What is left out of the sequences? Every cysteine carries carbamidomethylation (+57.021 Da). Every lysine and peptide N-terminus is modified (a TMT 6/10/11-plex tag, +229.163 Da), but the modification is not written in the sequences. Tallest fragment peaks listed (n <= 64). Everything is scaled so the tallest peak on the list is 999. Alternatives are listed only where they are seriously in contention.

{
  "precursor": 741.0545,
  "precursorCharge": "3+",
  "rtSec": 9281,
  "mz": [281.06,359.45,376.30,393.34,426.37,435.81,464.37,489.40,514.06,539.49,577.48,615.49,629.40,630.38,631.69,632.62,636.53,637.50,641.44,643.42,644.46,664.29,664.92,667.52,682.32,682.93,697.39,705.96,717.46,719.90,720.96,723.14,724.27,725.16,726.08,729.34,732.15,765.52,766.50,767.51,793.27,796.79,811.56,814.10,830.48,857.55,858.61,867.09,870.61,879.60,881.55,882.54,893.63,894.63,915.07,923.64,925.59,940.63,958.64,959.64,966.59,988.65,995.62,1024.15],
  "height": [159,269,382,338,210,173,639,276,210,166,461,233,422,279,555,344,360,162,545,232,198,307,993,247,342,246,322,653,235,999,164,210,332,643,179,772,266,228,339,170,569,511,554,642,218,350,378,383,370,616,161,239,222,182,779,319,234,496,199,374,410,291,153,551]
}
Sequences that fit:
#1 PVLQEENNQESFIAFAR 99%
Calculated monoisotopic mass: 2220.1378 Da
Error: +1.7 ppm
Explained intensity: 29%
Bond coverage: 11 of 16
Stretches of unproven order: P1-V2, N7-Q9, S11-F12
Peak identities: 393.34 is y3; 426.37 is b2; 464.37 is y4; 539.49 is b3; 577.48 is y5; 641.44 is b9²⁺; 667.52 is b4; 705.96 is b10²⁺; 811.56 is y7; 879.60 is b13²⁺; 915.07 is b14²⁺; 925.59 is b6; 940.63 is y8; 988.65 is b15²⁺; 1024.15 is b16²⁺

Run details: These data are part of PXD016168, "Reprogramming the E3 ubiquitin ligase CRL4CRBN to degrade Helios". The sample derives from Homo sapiens. Sample conditions: run type: fraction series; strain: Jurkat; material: cells; health: T-cell acute lymphoblastic leukemia cell line; time: 4 hours; tmt channels: vehicle (DMSO) x3, ALV1 1 µM, ALV2 1 µM; fraction: 18. The protease here was trypsin. Spectra were recorded on Orbitrap Fusion Lumos using CID fragmentation. Expect fragment mass errors of up to 0.5 m/z.